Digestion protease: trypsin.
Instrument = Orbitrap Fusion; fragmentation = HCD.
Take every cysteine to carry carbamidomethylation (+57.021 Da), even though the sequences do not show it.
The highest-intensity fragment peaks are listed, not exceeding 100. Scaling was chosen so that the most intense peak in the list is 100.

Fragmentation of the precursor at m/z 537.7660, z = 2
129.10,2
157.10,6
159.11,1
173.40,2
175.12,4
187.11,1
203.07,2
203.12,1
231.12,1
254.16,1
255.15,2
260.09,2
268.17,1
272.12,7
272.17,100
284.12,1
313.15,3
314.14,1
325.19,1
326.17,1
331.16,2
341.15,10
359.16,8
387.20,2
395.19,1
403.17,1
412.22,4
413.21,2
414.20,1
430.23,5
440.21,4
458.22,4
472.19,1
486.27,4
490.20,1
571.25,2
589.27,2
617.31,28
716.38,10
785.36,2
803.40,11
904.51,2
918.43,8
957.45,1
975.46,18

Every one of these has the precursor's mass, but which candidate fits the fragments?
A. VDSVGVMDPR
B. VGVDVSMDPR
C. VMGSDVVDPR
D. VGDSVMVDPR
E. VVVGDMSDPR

(D)

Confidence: 99%
Identified fragments: 175.12 = y1; 272.17 = y2; 387.20 = y3; 486.27 = y4; 617.31 = y5; 716.38 = y6; 803.40 = y7; 918.43 = y8; 975.46 = y9; 157.10 = b2; 272.12 = b3; 359.16 = b4; 458.22 = b5; 589.27 = b6; 254.16 = y2-H2O; 255.15 = y2-NH3; 957.45 = y9-H2O; 341.15 = b4-H2O; 440.21 = b5-H2O; 571.25 = b6-H2O; 129.10 = a2; 331.16 = a4; 430.23 = a5; 159.11 = internal SV-CO; 187.11 = internal SV; 203.07 = internal DS; 203.12 = internal VM-CO; 231.12 = internal VM; 260.09 = internal GDS